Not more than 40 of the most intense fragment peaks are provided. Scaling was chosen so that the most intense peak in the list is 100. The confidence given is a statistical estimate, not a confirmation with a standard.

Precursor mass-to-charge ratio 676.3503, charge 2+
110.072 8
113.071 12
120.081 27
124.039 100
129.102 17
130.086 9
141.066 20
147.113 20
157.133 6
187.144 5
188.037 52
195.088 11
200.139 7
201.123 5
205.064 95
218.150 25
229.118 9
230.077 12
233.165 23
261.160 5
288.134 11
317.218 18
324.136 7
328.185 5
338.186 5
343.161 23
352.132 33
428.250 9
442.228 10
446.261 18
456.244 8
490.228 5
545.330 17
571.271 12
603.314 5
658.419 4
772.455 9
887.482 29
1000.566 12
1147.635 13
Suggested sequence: GM[Oxidation]FIDNIVEVAK
Reliability: 0.99
Runners-up: none
Modified residues: oxidation on M2
Chemical formula: C60H98N14O19S
Calculated monoisotopic mass: 1350.6853 Da
Precursor mass error: +0.5 ppm
Intensity explained: 70%
Bonds covered: 10 of 11
Observed mass: 1350.686 Da
Order taken from the database: G1-M2
Assignments:
imm. F	120.081
y1-H2O	129.102
y1-NH3	130.086
b2-CH4SO	141.066
y1	147.113
y2-H2O	200.139
y2-NH3	201.123
b2	205.064
y2	218.150
internal ID	229.118
internal DN	230.077
internal FI-CO	233.165
internal FI	261.160
b3-CH4SO	288.134
y3	317.218
a3	324.136
internal VEV	328.185
internal IDN	343.161
b3	352.132
y4-H2O	428.250
internal DNIV	442.228
y4	446.261
internal IDNI	456.244
internal FIDN	490.228
y5	545.330
y6	658.419
y7	772.455
y8	887.482
y9	1000.566
y10	1147.635

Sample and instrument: Species in the dataset: Spodoptera frugiperda and Trichoplusia ni. Sample details: strain: Sf21; material: cells; extract: tryptic peptides, high pH reversed-phase prefractionated; method: MaxQuant Andromeda peak list, HCD FTMS. Digested with trypsin. Processing: isotope clusters collapsed and converted to charge 1; other peaks left as measured.